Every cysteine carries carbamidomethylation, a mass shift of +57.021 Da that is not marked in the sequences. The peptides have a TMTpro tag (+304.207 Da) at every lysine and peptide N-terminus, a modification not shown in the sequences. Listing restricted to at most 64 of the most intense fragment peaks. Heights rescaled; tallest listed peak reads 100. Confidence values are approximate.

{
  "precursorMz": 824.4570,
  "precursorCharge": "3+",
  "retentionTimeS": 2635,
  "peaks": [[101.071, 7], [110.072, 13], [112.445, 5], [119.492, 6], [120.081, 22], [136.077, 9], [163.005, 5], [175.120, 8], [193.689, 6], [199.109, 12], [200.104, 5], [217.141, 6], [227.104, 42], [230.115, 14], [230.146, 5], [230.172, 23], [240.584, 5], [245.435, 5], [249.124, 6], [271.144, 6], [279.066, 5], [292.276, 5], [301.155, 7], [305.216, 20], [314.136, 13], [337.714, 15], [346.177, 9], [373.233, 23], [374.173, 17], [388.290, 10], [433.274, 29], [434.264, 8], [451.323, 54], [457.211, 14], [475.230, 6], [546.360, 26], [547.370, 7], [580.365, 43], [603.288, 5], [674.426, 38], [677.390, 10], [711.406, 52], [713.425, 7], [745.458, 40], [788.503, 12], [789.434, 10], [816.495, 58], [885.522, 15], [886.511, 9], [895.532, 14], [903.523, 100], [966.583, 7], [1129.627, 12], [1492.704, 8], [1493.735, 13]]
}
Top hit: QLQAASPEFTQAAIMEK
Chance of being right: 0.99
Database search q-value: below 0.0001
Measured neutral mass: 2470.349 Da
Identified fragments: imm(Q) 101.071, imm(F) 120.081, int PE-CO 199.109, int QA 200.104, int PE 227.104, int TQ 230.115, int FT 249.124, int QAA 271.144, int TQA 301.155, tag ion 305.216, int SPE 314.136, int PEF 374.173, b1 433.274, y1 451.323, b2 546.360, y2 580.365, b3 674.426, y3 711.406, b4 745.458, a5 788.503, b5 816.495, b6-H2O 885.522, b6-NH3 886.511, y5 895.532, b6 903.523, b8 1129.627

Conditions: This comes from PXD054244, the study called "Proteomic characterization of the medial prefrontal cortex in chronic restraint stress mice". The sample was obtained from Mus musculus. The sample: material: medial prefrontal cortex. Protease used: trypsin. Data were collected on Orbitrap Fusion Lumos.